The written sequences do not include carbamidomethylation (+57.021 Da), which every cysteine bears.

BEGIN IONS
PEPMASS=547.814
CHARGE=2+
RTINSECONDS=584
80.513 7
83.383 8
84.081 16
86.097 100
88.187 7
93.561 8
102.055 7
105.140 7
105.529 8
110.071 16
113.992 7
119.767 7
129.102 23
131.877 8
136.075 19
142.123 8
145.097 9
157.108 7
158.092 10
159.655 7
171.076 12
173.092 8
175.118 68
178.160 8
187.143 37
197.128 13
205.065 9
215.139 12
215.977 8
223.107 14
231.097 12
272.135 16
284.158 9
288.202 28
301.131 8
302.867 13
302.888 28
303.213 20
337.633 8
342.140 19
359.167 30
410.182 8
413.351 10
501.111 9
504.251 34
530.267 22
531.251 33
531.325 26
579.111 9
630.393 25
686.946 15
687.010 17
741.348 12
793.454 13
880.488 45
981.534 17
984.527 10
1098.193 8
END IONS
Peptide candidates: {"ITSYVVEKR": 0.99}
Molecular formula: C49H83N13O15; Precursor neutral mass: 1093.613 Da; Residues whose order the peaks leave open: V6-E7
Peak assignments:
m/z 175.118: y1 +R
m/z 303.213: y2 +K
m/z 531.325: y4 +VE
m/z 630.393: y5 +V
m/z 793.454: y6 +Y
m/z 880.488: y7 +S
m/z 981.534: y8 +T
m/z 215.139: b2 +IT
m/z 157.108: y1-18
m/z 158.092: y1-17
m/z 197.128: b2-18
m/z 284.158: b3-18
m/z 187.143: a2
m/z 84.081: K-17 immonium
m/z 86.097: L/I immonium
m/z 102.055: E immonium
m/z 136.075: Y immonium

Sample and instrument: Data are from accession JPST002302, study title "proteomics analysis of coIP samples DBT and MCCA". organism=Mus musculus. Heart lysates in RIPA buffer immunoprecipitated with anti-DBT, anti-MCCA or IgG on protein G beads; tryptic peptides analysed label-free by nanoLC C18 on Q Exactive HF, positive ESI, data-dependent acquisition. Digestion of the proteins employed trypsin. Fragmentation = HCD.